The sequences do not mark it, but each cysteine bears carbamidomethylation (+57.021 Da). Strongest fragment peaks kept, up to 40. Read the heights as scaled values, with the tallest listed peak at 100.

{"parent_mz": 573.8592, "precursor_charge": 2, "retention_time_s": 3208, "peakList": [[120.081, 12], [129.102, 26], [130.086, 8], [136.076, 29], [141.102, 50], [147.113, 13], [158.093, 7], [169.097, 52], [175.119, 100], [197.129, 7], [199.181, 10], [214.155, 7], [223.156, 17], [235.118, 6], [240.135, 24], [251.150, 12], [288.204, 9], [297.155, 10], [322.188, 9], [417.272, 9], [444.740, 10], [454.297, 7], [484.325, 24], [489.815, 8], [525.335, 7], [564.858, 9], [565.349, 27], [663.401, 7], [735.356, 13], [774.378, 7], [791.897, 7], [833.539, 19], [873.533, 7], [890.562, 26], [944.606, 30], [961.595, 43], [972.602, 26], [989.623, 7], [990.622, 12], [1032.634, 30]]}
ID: PAAGPLRPIVR, probability 99%
Modified residues: none; Formula: C52H91N17O12; Calculated mass: 1145.7033 Da; Error: +0.5 ppm; Matched intensity: 70%; Bond coverage: 7 of 10; Neutral mass: 1145.704 Da; Order not shown by the fragments: P5-R7, P8-I9
Annotated peaks:
175.12  y1
484.33  y4
454.30  y8++
489.82  y9++
525.34  y10++
169.10  b2
240.14  b3
297.16  b4
663.40  b7
873.53  b9
972.60  b10
158.09  y1-NH3
833.54  y7-NH3
417.27  y7-NH3++
890.56  y8-NH3
961.60  y9-NH3
1032.63  y10-NH3
141.10  a2
944.61  a10
564.86  prec-H2O++
565.35  prec-NH3++

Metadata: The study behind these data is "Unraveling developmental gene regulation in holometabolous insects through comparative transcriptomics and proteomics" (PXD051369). Taxon: Bombyx mori. Recorded for this sample: material: whole animal; time: egg, freshly laid (white); stage: egg. Proteins were subjected to digestion with trypsin. Data were collected with HCD fragmentation on Orbitrap Exploris 480.